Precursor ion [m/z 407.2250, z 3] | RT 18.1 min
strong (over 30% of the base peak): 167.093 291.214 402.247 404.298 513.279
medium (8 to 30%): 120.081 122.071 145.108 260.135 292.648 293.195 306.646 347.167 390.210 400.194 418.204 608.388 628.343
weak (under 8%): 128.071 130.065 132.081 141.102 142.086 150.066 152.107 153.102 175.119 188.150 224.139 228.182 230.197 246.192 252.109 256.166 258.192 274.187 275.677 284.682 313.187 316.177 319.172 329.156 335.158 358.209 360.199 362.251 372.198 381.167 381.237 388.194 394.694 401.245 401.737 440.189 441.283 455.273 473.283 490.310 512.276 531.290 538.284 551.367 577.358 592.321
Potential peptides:
  [+144.1021]-DSAH[+57.0215]GFLK[+144.1021] - 0.90
Chemical formula: C49[13C]6H86N14[15N]2O15
Bonds covered: 7 of 7
From protein: Serotransferrin (TF, P02787)
Taxon: Homo sapiens
Measured neutral mass: 1218.653 Da
Matched peaks: imm F at 120.081, tag ion at 145.108, b_1 at 260.135, y_1-NH3 at 274.187, y_1 at 291.214, b_4^2 at 306.646, a_2 at 319.172, b_2-H2O at 329.156, b_5^2 at 335.158, b_2 at 347.167, a_3 at 390.210, b_3-H2O at 400.194, y_5^2 at 401.737, y_2 at 404.298, b_3 at 418.204, y_3 at 551.367, y_4 at 608.388

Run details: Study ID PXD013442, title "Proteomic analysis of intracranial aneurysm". The analysed material came from Homo sapiens. Digestion enzyme: trypsin. Fragmentation by HCD; spectra measured on LTQ Orbitrap.